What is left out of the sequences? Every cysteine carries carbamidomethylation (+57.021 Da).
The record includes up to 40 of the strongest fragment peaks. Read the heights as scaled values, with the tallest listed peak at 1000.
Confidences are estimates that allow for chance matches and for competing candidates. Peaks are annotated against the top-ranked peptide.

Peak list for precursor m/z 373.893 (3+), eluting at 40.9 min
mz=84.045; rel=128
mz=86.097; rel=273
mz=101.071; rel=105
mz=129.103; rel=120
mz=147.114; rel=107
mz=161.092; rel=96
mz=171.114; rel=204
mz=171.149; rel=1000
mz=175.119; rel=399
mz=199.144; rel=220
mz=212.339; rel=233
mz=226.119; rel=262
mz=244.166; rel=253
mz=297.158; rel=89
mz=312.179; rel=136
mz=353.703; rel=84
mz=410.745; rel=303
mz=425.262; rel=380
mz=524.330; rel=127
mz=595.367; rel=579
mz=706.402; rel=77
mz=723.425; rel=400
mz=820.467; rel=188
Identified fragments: 175.119 is y1 +R | 312.179 is y2 +H | 425.262 is y3 +L | 524.330 is y4 +V | 595.367 is y5 +A | 723.425 is y6 +Q | 410.745 is y7 2+ +P | 199.144 is b2 +VV | 706.402 is y6-NH3 | 353.703 is y6-NH3 2+ | 171.149 is a2 | 171.114 is AV internal | 226.119 is PQ internal | 84.045 is Q-NH3 immonium | 86.097 is L/I immonium | 101.071 is Q immonium
Ranking: {"VVTPQAVLHR": "high"}
PTMs: none | Monoisotopic mass: 1118.6560 Da | Explained intensity: 81% | Cleavages seen: 8 of 9 | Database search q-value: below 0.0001 | From protein: Guanylate kinase (gmk, A0AAJ5VEB2) | Residues: 38-47 | Measured neutral mass: 1118.657 Da | Order taken from the database: none

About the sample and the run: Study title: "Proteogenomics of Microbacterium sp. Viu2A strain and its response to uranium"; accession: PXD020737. This sample is of Microbacterium sp. origin. The sample: strain: Viu2A. The protein sample was treated with trypsin for digestion. The experiment used Q Exactive HF as its mass spectrometer.